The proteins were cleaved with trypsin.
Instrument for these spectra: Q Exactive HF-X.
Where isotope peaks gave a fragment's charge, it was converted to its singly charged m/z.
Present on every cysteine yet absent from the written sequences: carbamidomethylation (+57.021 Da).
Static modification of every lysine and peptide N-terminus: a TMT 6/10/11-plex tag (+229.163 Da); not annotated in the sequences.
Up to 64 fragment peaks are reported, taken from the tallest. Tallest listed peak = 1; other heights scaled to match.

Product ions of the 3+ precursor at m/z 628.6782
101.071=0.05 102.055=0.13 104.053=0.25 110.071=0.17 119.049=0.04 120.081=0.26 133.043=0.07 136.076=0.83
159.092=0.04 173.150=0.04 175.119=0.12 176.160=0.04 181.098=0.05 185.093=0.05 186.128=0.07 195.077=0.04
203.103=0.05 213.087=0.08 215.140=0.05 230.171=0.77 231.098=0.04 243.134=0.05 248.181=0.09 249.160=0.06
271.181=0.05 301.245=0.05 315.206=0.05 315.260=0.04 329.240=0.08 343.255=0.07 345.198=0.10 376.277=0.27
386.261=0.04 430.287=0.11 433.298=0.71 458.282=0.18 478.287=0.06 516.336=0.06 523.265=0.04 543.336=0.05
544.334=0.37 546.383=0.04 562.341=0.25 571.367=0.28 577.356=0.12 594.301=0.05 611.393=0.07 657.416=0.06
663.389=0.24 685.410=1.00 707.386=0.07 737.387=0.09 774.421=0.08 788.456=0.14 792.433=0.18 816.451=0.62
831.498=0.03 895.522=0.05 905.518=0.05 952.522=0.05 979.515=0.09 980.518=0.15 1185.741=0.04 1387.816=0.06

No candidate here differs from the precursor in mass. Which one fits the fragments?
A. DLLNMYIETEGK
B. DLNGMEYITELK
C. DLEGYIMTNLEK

A, i.e. DLLNMYIETEGK. Matched b and y fragment ions: 12 for A, 3 for B and 3 for C.

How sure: confident, 99%
Peak assignments: 376.277 = y1; 433.298 = y2; 562.341 = y3; 663.389 = y4; 792.433 = y5; 905.518 = y6; 345.198 = b1; 458.282 = b2; 571.367 = b3; 685.410 = b4; 816.451 = b5; 979.515 = b6; 544.334 = y3-H2O; 774.421 = y5-H2O; 430.287 = a2; 657.416 = a4; 788.456 = a5; 203.103 = internal ET-CO; 213.087 = internal ET-H2O; 215.140 = internal IE-CO; 231.098 = internal ET; 243.134 = internal IE; 102.055 = imm. E; 104.053 = imm. M; 136.076 = imm. Y; 230.171 = tag ion